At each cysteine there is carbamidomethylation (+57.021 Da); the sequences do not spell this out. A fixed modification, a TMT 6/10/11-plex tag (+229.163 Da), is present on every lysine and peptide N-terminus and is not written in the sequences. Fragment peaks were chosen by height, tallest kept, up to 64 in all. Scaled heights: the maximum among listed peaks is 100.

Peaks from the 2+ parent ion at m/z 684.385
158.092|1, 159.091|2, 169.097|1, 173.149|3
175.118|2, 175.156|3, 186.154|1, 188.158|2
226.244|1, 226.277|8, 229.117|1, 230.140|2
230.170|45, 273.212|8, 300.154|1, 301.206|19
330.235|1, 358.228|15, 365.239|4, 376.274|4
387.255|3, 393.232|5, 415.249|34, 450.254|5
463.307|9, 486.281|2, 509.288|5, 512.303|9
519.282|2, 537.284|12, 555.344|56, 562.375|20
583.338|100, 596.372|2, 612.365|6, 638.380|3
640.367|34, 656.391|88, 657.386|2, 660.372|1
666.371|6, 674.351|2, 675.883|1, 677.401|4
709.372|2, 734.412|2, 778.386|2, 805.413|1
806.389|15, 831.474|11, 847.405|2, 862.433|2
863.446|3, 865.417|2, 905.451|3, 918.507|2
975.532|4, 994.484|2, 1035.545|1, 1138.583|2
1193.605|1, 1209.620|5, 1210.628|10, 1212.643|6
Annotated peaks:
| m/z | ion |
|---|---|
| 376.274 | y1 |
| 463.307 | y2 |
| 562.375 | y3 |
| 677.401 | y4 |
| 831.474 | y6 |
| 918.507 | y7 |
| 975.532 | y8 |
| 393.232 | b1 |
| 450.254 | b2 |
| 537.284 | b3 |
| 806.389 | b6 |
| 905.451 | b7 |
| 660.372 | y4-NH3 |
| 365.239 | a1 |
| 509.288 | a3 |
| 778.386 | a6 |
| 230.170 | cleaved tag |
Possible identities:
#1 YGSPGN[Deamidated]VSK (0.90)
PTMs: deamidation on N6
Chemical formula: C55[13C]8H100N12[15N]2O19
Backbone bonds with an ion: 7 of 8
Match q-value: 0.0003
Protein match: Importin-7 (IPO7, O95373)
Protein positions: 275-283
Species: Homo sapiens
Precursor neutral mass: 1366.755 Da
Order taken from the database: P4-G5

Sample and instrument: Species: Homo sapiens. Sample details: strain: SaOS-2; material: osteosarcoma cells; tmt mix: MST4 overexpression and empty vector control, three replicates each. The proteins were cleaved with trypsin. Mass spectrometer: Orbitrap Fusion. Fragmentation method: HCD.